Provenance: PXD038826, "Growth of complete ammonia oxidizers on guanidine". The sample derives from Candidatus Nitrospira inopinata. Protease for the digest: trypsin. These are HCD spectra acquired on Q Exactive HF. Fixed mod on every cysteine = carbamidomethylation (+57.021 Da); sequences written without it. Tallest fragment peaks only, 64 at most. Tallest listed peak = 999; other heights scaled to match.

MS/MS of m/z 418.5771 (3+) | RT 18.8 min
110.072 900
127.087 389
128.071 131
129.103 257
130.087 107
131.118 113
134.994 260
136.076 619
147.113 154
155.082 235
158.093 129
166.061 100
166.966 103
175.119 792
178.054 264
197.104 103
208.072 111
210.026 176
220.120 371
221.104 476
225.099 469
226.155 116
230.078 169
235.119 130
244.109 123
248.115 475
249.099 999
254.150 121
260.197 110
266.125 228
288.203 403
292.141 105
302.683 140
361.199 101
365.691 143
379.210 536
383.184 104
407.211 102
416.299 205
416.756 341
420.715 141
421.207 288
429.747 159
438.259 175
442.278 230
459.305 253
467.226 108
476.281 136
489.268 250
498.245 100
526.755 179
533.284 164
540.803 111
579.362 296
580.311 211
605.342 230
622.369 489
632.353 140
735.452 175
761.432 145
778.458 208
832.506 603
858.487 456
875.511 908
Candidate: IQHPGVYK[Carbamyl]LR
Confidence: 90%
Modified residues: carbamylation on K8
Formula: C57H92N18O14
Calculated mass: 1252.7040 Da
Explained intensity: 48%
Bonds covered: 7 of 9
Source protein: Toluene efflux pump periplasmic linker protein TtgA (ttgA, A0A0S4KRY5)
Measured neutral mass: 1252.709 Da
Order not shown by the fragments: I1-H3
Identified fragments:
110.072 900 immonium H
127.087 389 PG-28 internal
128.071 131 unknown
129.103 257 unknown
130.087 107 unknown
131.118 113 unknown
134.994 260 unknown
136.076 619 immonium Y
147.113 154 unknown
155.082 235 PG internal
158.093 129 y1-17
166.061 100 unknown
166.966 103 unknown
175.119 792 y1
178.054 264 unknown
197.104 103 unknown
208.072 111 unknown
210.026 176 unknown
220.120 371 unknown
221.104 476 unknown
225.099 469 unknown
226.155 116 unknown
230.078 169 unknown
235.119 130 HP internal
244.109 123 unknown
248.115 475 unknown
249.099 999 unknown
254.150 121 PGV internal
260.197 110 unknown
266.125 228 QH internal
288.203 403 y2
292.141 105 HPG internal
302.683 140 unknown
361.199 101 b3-18
365.691 143 unknown
379.210 536 b3
383.184 104 unknown
407.211 102 unknown
416.299 205 unknown
416.756 341 unknown
420.715 141 unknown
421.207 288 unknown
429.747 159 y7-17(2+)
438.259 175 y7(2+)
442.278 230 y3-17
459.305 253 y3
467.226 108 unknown
476.281 136 unknown
489.268 250 unknown
498.245 100 unknown
526.755 179 unknown
533.284 164 b5
540.803 111 unknown
579.362 296 unknown
580.311 211 unknown
605.342 230 y4-17
622.369 489 y4
632.353 140 b6
735.452 175 unknown
761.432 145 y6-17
778.458 208 y6
832.506 603 unknown
858.487 456 y7-17
875.511 908 y7